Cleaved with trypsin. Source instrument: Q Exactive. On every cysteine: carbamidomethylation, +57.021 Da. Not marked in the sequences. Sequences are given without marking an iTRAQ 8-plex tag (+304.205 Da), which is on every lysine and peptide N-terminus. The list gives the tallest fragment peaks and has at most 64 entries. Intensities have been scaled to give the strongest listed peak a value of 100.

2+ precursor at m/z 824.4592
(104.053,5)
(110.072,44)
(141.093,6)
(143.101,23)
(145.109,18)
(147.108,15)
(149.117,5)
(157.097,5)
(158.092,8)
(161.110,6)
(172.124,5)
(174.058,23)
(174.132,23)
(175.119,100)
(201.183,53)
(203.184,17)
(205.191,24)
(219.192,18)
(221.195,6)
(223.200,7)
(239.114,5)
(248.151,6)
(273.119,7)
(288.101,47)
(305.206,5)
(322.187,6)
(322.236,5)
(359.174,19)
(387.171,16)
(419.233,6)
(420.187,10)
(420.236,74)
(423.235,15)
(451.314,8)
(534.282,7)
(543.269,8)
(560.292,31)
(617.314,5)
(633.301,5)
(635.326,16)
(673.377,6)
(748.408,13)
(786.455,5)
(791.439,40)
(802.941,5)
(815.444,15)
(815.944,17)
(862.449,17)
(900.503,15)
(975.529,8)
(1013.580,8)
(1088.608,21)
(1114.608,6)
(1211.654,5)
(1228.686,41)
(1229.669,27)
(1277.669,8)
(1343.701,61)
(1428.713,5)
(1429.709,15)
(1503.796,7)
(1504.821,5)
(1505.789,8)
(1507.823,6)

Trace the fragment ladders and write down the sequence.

At charge 2+, a precursor m/z of 824.4592 gives a neutral mass of 1646.904 Da.

The y-ion series, read from the C-terminus, with a start of 19.018 (water plus a proton):
y1 175.119: +156.101 = R
y2 322.187: +147.068 = F
y3 423.235: +101.048 = T
y4 560.292: +137.057 = H
y5 673.377: +113.085 = L/I
y6 786.455: +113.078 = L/I
y7 900.503: +114.048 = N
y8 1013.580: +113.077 = L/I
y10 1228.686: +215.106 = maybe N + T, or Q + S; order not shown
Beyond the last y ion, up to the whole peptide (MH+): 419.23 = D with the terminal +304.21

b series, read from the N-terminus, starting from a proton (1.007):
b1 420.236: +419.229 = D with the terminal +304.21
b2 534.282: +114.046 = N
b3 635.326: +101.044 = T
b4 748.408: +113.082 = L/I
b5 862.449: +114.041 = N
b6 975.529: +113.080 = L/I
b7 1088.608: +113.079 = L/I

Sequence matched: DNTINLIHTFR (theoretical mass 1646.905 Da). These steps cannot tell L from I.

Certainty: firm, 99%
Peak annotations: 175.12 is y1 +R | 322.19 is y2 +F | 423.24 is y3 +T | 560.29 is y4 +H | 673.38 is y5 +I | 786.46 is y6 +L | 900.50 is y7 +N | 1013.58 is y8 +I | 1228.69 is y10 +NT | 420.24 is b1 +D | 534.28 is b2 +N | 635.33 is b3 +T | 748.41 is b4 +I | 862.45 is b5 +N | 975.53 is b6 +L | 1088.61 is b7 +I | 158.09 is y1-NH3 | 543.27 is y4-NH3 | 1211.65 is y10-NH3 | 617.31 is b3-H2O | 815.44 is precursor-H2O^2 | 815.94 is precursor-NH3^2 | 239.11 is int. HT | 110.07 is H immonium